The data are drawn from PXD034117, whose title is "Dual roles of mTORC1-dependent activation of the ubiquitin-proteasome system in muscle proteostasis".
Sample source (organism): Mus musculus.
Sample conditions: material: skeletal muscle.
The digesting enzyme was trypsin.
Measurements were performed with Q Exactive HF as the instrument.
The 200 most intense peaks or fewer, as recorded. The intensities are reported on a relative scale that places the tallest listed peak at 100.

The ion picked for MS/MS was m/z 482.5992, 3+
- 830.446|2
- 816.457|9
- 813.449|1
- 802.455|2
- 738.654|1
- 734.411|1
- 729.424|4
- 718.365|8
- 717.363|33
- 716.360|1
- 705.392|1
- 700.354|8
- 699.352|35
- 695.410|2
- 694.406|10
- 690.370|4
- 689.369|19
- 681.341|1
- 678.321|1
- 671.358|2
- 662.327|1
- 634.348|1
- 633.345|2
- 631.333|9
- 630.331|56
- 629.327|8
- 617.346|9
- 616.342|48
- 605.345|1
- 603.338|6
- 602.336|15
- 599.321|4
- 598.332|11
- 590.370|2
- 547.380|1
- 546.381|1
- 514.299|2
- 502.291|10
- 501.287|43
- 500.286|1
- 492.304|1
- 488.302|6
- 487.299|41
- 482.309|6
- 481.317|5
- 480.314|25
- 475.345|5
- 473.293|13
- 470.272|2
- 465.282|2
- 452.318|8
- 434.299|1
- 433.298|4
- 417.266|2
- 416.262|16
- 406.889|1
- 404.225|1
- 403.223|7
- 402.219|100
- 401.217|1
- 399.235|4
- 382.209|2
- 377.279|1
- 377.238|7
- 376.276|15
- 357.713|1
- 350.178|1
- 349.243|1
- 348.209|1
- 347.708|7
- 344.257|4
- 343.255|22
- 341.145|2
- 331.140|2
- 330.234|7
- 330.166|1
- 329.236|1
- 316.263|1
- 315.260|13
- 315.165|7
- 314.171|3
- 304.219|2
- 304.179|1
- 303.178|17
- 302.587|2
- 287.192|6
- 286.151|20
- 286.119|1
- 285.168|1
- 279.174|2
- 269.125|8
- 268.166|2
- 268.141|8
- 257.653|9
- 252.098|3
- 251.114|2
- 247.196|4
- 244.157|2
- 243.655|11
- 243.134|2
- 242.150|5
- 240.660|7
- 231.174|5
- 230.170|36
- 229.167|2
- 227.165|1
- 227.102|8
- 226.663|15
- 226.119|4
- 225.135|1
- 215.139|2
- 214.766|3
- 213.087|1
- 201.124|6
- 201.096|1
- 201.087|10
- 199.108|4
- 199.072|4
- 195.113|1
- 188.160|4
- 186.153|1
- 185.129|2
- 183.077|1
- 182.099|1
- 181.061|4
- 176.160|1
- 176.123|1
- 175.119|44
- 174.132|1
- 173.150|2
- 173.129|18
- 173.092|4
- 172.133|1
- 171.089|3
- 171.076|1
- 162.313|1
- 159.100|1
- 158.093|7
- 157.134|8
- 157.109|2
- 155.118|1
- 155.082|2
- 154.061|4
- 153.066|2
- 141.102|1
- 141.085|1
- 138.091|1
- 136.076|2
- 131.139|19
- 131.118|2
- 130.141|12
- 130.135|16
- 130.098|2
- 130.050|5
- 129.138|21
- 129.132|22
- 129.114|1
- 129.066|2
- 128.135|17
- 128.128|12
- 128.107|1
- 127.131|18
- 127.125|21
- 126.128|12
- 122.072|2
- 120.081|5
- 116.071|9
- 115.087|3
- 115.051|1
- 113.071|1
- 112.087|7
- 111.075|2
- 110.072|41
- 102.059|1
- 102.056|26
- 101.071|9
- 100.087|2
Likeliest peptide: [+229.1629]-GDVESIEAIQR
Estimated confidence: very high
Elemental formula: C58[13C]4H105N16[15N]O22
Calculated monoisotopic mass: 1444.7725 Da
Error: +2.3 ppm
Cleavages seen: 10 of 10
Neutral mass: 1444.776 Da
Peak labels:
imm. Q 101.071
imm. E 102.056
imm. R-NH3 112.087
reporter 126.128
reporter 127.125
reporter 127.131
reporter 128.128
reporter 128.135
imm. R 129.114
reporter 129.132
reporter 129.138
reporter 130.135
reporter 130.141
reporter 131.139
y1-H2O 157.109
int(AI-CO) 157.134
y1-NH3 158.093
int(EA-CO) 173.092
int(SI-CO) 173.129
int(SI-CO) 13C 174.132
y1 175.119
y1 13C 176.123
int(EA-H2O) 183.077
int(AI) 185.129
int(EA) 201.087
int(SI) 201.124
int(IE-CO) 215.139
tag ion 230.170
tag ion 13C 231.174
int(IQ) 242.150
int(IE) 243.134
y2-H2O 285.168
y2-NH3 286.151
b1 287.192
y2 303.178
y2 13C 304.179
int(IEA) 314.171
int(ESI) 330.166
y3-NH3 399.235
b2 402.219
b2 13C 403.223
b2 13C2 404.225
y3 416.262
y3 13C 417.266
y4-NH3 470.272
a3 473.293
y4 487.299
y4 13C 488.302
b3 501.287
b3 13C 502.291
y5-H2O 598.332
y5-NH3 599.321
a4 602.336
a4 13C 603.338
y5 616.342
y5 13C 617.346
b4 630.331
b4 13C 631.333
a5 689.369
a5 13C 690.370
b5-H2O 699.352
b5-H2O 13C 700.354
b5 717.363
b5 13C 718.365
y6 729.424
a6 802.455
y7 816.457
b6 830.446